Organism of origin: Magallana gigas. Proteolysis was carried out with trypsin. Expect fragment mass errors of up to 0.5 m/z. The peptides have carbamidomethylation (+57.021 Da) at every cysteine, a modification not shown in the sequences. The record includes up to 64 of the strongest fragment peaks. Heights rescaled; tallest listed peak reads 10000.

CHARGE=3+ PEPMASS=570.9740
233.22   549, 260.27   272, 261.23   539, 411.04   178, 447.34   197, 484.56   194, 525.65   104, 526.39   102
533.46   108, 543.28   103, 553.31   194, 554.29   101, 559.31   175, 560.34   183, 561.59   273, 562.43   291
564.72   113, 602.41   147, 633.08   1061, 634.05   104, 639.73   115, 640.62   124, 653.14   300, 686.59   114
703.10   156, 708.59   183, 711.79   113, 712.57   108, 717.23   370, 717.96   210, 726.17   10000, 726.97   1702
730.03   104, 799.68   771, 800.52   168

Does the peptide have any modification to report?
No, nothing to report.

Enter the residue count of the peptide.
Peptide length = 14 residues.

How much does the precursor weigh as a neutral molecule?
1709.900 Da, calculated as (m/z − 1.00728) × 3.

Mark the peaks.
260.27 is y2 +LK, 633.08 is y11²⁺, 726.17 is y12²⁺ +W, 799.68 is y13²⁺ +F, 261.23 is b2 +IF, 562.43 is y5-NH3, 233.22 is a2

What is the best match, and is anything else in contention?
IFWLTDDLKFGDLK
Posterior probability: 0.99

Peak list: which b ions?
b2.

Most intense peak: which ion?
Ion: y12²⁺. m/z: 726.17. Corresponds to the last 12 residues (WLTDDLKFGDLK), charge 2+.

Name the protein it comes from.
NADH dehydrogenase [ubiquinone] 1 alpha subcomplex subunit 12 (CGI_10012715, K1QUC2), residues 48 to 61; number of other genes with the same peptide: 2.

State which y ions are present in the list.
y2, y11, y12 and y13.